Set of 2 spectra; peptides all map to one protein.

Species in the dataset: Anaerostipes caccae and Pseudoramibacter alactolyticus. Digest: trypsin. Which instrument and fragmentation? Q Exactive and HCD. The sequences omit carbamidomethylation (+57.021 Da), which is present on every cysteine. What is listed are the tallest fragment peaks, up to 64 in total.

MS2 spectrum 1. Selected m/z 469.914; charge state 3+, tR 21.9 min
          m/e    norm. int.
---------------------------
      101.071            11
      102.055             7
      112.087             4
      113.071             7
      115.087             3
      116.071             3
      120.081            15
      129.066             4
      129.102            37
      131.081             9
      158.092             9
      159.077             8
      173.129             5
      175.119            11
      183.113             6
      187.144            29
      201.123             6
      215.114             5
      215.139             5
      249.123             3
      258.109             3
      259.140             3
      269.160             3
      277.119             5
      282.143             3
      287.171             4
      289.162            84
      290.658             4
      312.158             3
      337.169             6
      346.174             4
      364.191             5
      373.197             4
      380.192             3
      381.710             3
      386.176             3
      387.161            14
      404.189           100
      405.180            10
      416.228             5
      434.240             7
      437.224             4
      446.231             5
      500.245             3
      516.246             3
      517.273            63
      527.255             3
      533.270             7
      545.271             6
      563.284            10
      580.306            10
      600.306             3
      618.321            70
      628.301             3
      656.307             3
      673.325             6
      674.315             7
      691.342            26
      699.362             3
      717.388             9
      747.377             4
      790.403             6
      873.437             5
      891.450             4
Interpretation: GTKFEQVTIN(deam)GGR
How sure: firm
Ion assignments:
* 404.19 = y_4
* 289.16 = y_3
* 618.32 = y_6
* 517.27 = y_5
* 187.14 = internal TI-CO
* 691.34 = b_6
* 120.08 = immonium F
* 387.16 = y_4-NH3
* 101.07 = immonium Q
* 175.12 = y_1
* 405.18 = internal FEQ
* 563.28 = b_5
* 158.09 = y_1-NH3
* 717.39 = y_7
* 131.08 = a_2
* 159.08 = b_2
* 533.27 = internal KFEQ
* 674.32 = b_6-NH3
* 102.06 = immonium E
* 434.24 = b_4
* 790.40 = b_7
* 183.11 = internal VT-H2O
* 673.33 = b_6-H2O
* 201.12 = internal VT
* 545.27 = b_5-H2O
* 337.17 = b_6-H2O^2
* 215.14 = internal TI
* 416.23 = b_4-H2O
* 446.23 = b_8^2
* 215.11 = y_2-NH3
* 277.12 = internal FE
* 173.13 = internal VT-CO
* 346.17 = b_6^2
* 437.22 = b_8-H2O^2
* 287.17 = b_3
* 891.45 = b_8
* 112.09 = immonium R-NH3
* 249.12 = internal FE-CO
* 600.31 = y_6-H2O
* 269.16 = b_3-H2O
* 259.14 = y_5^2
* 386.18 = y_4-H2O
* 282.14 = b_5^2
* 500.25 = y_5-NH3
* 258.11 = internal EQ

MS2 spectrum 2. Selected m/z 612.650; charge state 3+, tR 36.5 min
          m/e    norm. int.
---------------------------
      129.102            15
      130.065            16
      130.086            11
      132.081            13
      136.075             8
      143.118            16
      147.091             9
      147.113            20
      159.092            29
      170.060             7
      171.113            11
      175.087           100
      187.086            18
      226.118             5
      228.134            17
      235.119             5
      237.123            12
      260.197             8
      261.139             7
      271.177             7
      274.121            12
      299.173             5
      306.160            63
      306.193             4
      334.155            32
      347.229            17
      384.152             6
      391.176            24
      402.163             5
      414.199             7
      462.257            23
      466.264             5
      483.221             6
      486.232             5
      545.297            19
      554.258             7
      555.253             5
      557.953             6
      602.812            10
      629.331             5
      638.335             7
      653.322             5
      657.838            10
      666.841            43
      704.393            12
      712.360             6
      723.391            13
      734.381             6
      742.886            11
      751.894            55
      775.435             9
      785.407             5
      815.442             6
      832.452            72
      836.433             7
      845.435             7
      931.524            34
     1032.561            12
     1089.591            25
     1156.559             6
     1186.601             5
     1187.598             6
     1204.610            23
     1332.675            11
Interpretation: FWGLGADGTVGANKN(deam)SIK
How sure: good
Ion assignments:
* 832.45 = y_8
* 306.16 = a_2
* 751.89 = y_16^2
* 666.84 = y_14^2
* 931.52 = y_9
* 334.16 = b_2
* 159.09 = immonium W
* 1089.59 = y_11
* 391.18 = b_3
* 462.26 = y_4
* 1204.61 = y_12
* 147.11 = y_1
* 545.30 = y_11^2
* 228.13 = internal GLG
* 347.23 = y_3
* 143.12 = internal GL-CO
* 129.10 = y_1-H2O
* 704.39 = y_6
* 1032.56 = y_10
* 171.11 = internal GL
* 130.09 = y_1-NH3
* 1332.68 = y_14
* 742.89 = y_16-H2O^2
* 602.81 = y_12^2
* 657.84 = y_14-H2O^2
* 775.44 = y_7
* 260.20 = y_2
* 638.34 = y_13^2
* 1187.60 = y_12-NH3
* 1186.60 = y_12-H2O
* 466.26 = y_9^2
* 299.17 = internal GLGA
* 629.33 = y_13-H2O^2

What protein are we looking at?
Pyruvate:ferredoxin oxidoreductase (nifJ, B0MBA7, Anaerostipes caccae).

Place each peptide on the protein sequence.
GTKFEQVTINGGR (350-362), FWGLGADGTVGANKNSIK (418-435).

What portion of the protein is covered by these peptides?
Coverage 3% (31/1174 residues).